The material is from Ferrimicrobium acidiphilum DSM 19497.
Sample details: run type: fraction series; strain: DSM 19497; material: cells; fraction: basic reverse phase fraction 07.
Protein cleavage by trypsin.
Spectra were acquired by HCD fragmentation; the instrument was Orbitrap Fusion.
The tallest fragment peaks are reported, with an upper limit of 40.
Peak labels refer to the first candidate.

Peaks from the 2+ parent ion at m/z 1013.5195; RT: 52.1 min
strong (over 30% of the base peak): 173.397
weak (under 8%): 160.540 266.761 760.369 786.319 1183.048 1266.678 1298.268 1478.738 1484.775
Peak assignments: y7 at 760.37, b11 at 1266.68, y13 at 1478.74
Leading candidate: LAYLSPPYFLTPVASSWN (possible)
Neutral mass: 2025.024 Da